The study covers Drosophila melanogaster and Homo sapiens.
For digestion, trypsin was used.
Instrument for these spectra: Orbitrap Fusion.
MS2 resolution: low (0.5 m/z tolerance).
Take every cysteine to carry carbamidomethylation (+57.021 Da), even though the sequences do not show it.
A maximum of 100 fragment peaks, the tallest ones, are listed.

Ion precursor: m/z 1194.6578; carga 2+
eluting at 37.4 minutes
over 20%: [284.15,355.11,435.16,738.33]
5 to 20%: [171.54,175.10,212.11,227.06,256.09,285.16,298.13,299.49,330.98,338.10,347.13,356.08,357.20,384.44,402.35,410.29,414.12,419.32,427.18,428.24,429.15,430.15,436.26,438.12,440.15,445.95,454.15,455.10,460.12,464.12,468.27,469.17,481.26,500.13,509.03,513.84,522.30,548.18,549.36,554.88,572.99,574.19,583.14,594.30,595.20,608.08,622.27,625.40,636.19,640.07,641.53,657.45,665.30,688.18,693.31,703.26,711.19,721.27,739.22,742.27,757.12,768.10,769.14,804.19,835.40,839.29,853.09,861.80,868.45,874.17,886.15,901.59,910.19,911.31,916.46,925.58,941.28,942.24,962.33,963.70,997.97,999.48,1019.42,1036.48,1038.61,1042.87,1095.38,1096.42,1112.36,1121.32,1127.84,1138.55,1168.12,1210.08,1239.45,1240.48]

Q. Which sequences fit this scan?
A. GLLALGNVINALGSGQAAGYIPYR (prob. 99%)

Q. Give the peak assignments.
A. 175.10 (y1), 256.09 (a3), 284.15 (b3), 338.10 (y2), 355.11 (b4), 435.16 (y3), 436.26 (y3 M+1), 440.15 (a5), 468.27 (b5), 548.18 (y4), 622.27 (b7-NH3), 693.31 (y5-H2O), 711.19 (y5), 721.27 (b8-NH3), 738.33 (b8), 739.22 (b8 M+1), 839.29 (y7), 1019.42 (b11-NH3), 1036.48 (b11), 1095.38 (y10), 1239.45 (y12)

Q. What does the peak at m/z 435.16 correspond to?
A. The ion observed at m/z 435.16 is y3. It represents the last 3 residues (PYR), charge 1+.

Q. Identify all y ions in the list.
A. y1, y2, y3, y4, y5, y7, y10 and y12.

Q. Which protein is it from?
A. EG:BACR25B3.9 protein (Klp3A, Q9XZ29, Drosophila melanogaster), residues 265 to 288.

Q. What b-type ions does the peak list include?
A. b3, b4, b5, b8 and b11.